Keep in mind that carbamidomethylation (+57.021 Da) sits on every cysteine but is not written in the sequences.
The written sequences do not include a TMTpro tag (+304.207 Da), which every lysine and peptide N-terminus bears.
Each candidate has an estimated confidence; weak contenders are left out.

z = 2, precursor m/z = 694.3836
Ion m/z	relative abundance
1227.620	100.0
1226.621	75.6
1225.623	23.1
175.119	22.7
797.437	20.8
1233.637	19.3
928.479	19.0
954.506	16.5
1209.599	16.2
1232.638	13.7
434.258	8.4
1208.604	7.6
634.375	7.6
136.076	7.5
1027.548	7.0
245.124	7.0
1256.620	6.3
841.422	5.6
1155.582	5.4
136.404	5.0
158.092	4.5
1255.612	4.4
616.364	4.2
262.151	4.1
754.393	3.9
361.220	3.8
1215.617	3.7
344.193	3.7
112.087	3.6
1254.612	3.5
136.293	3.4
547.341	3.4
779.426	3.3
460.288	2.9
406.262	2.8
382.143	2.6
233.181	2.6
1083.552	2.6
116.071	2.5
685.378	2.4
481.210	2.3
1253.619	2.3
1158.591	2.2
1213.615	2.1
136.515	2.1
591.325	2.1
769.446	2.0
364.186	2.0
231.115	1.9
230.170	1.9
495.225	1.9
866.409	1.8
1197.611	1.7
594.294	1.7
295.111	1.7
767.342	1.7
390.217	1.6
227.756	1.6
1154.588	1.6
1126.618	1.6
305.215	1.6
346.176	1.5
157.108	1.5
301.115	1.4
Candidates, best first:
  ELSYMVVSR (99%)
Mods: only the fixed ones | Monoisotopic mass: 1386.7502 Da | Precursor error: +1.8 ppm | Taxon: Homo sapiens | Precursor neutral mass: 1386.753 Da
Peak labels: 112.087 (imm R-NH3) | 136.076 (imm Y) | 157.108 (y1-H2O) | 158.092 (y1-NH3) | 175.119 (y1) | 245.124 (y2-NH3) | 262.151 (y2) | 305.215 (whole tag) | 344.193 (y3-NH3) | 346.176 (int(LSY-H2O)) | 361.220 (y3) | 364.186 (int(LSY)) | 382.143 (int(SYM)) | 406.262 (a1) | 434.258 (b1) | 460.288 (y4) | 481.210 (int(SYMV)) | 495.225 (int(LSYM)) | 547.341 (b2) | 591.325 (y5) | 616.364 (b3-H2O) | 634.375 (b3) | 685.378 (parent-H2O²⁺) | 754.393 (y6) | 769.446 (a4) | 779.426 (b4-H2O) | 797.437 (b4) | 841.422 (y7) | 928.479 (b5) | 954.506 (y8) | 1027.548 (b6) | 1126.618 (b7)

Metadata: Species: Homo sapiens. The study extends TMTpro isobaric tagging to a 35-plex set by adding deuterium-containing reporter variants, normalising non-deuterated and deuterated channels as separate sub-plexes joined by a bridge channel. The approach was applied to compare protein expression between human cell lines and to a cysteine chemoproteomics experiment for compounds binding Pin1 cysteine-113. The sample: material: cells. Protease for the digest: trypsin. MS/MS fragmentation: HCD.